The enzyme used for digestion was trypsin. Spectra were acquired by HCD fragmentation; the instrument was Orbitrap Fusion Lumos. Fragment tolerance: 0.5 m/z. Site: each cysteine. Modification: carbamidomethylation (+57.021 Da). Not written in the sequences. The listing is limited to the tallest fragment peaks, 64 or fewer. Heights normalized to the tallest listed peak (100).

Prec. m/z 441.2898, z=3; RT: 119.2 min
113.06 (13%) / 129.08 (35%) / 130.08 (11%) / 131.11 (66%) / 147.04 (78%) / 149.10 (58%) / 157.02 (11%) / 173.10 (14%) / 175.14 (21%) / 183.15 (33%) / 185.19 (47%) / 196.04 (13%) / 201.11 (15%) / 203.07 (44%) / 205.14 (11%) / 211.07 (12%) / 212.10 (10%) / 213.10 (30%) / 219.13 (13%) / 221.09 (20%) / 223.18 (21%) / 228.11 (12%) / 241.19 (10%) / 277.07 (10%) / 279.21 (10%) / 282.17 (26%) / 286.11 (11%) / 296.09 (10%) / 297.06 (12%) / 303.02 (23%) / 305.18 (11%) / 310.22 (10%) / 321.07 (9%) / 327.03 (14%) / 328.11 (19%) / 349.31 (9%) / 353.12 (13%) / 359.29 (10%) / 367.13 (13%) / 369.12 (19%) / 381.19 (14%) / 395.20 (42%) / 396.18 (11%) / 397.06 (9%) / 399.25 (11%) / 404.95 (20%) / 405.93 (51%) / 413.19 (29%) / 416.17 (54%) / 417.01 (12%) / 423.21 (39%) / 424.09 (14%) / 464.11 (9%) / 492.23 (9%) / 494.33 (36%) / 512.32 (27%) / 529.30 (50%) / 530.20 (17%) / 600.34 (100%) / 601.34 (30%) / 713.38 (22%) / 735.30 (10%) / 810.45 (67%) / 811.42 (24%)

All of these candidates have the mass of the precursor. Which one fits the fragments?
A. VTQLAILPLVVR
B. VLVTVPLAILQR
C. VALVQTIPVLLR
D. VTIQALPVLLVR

Best fit: B
Match counts for b and y ions: 3 for A, 11 for B, 4 for C and 3 for D.

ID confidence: 0.99
Ion assignments:
600.34  y5
810.45  y7
416.17  y3
405.93  y7^2
529.30  y4
185.19  a2
395.20  b4-18
213.10  b2
601.34  y5 M+1
413.19  b4
512.32  b5
811.42  y7 M+1
303.02  y2
713.38  y6
175.14  y1
530.20  y4 M+1
417.01  y3 M+1
396.18  b4-18 M+1
286.11  y2-17
157.02  y1-18
305.18  b6^2